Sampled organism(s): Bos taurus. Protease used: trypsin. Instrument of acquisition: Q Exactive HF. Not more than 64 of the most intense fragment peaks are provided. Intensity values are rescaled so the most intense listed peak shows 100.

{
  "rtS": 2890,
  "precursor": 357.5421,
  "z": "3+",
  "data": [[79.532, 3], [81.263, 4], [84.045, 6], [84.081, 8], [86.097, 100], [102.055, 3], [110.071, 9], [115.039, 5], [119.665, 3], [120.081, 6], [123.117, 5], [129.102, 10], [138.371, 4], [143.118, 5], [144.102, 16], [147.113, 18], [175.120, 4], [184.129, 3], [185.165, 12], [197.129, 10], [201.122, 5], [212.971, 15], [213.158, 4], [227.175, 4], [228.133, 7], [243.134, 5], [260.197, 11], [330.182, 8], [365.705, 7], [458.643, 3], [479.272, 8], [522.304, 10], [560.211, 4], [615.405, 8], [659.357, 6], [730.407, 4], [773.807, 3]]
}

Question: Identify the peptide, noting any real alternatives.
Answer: {"LGGIAHFLSR": "99%"}

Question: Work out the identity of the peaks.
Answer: 86.097 is L/I immonium | 110.071 is H immonium | 120.081 is F immonium | 143.118 is a2 | 175.120 is y1 | 201.122 is int(LS) | 228.133 is b3 | 330.182 is y5++ | 365.705 is y6++ | 479.272 is y9++ | 522.304 is y4 | 659.357 is y5 | 730.407 is y6

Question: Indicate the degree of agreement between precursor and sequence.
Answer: Computed m/z 357.5417, giving +1.1 ppm error.

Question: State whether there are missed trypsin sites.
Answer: No missed cleavages.

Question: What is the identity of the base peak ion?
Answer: Peak at m/z 86.097, assigned L/I immonium: the immonium ion of leucine or isoleucine.